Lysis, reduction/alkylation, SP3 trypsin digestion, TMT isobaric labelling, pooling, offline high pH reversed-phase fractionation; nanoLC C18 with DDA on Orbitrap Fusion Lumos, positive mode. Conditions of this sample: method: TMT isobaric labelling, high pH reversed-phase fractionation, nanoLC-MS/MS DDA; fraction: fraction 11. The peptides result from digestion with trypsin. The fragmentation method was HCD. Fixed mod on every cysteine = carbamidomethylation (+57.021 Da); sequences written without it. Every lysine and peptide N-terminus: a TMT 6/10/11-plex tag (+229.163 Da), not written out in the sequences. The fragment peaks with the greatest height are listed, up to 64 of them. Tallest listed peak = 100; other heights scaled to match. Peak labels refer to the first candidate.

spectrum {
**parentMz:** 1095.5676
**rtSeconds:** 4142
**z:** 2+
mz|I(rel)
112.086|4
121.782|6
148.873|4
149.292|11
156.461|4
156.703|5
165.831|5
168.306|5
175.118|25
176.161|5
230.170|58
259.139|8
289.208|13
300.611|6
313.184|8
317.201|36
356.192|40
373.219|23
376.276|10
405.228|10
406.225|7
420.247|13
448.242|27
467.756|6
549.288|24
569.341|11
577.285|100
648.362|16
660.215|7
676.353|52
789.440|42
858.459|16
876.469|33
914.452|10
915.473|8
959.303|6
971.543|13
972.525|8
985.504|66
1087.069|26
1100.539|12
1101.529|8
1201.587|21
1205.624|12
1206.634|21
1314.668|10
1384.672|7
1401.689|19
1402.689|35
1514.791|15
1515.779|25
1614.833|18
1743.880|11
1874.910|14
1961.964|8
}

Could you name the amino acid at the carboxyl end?
The residue is arginine (R).

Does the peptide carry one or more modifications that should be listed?
No, none.

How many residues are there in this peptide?
20 residues in total.

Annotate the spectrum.
y1 +R	175.118
y3 +PT	373.219
y5 +PV	569.341
y10	914.452
y11 +A	985.504
y12 +D	1100.539
y13 +T	1201.587
y14 +I	1314.668
y15 +S	1401.689
y16 +L	1514.791
b1 +S	317.201
b2 +M	448.242
b3 +E	577.285
b4 +V	676.353
b5 +L	789.440
b6 +S	876.469
b9 +ITD	1205.624
y2-NH3	259.139
y3-NH3	356.192
y15-NH3	1384.672
b6-H2O	858.459
b7-H2O	971.543
b12-H2O	1402.689
a1	289.208
a2	420.247
a3	549.288
a4	648.362
parent-NH3++	1087.069
imm R-NH3	112.086
intact tag	230.170

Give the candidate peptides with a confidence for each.
SMEVLSITDAGSGGSPVPTR (99%)

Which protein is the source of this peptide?
Serine/threonine-protein kinase BRSK1 (Brsk1, Q5RJI5, Mus musculus), residues 399 to 418.

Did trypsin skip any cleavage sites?
Missed sites: 0.

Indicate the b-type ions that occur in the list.
b1, b2, b3, b4, b5, b6 and b9.

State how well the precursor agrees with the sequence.
Error in ppm: +0.3 (calculated m/z 1095.5673).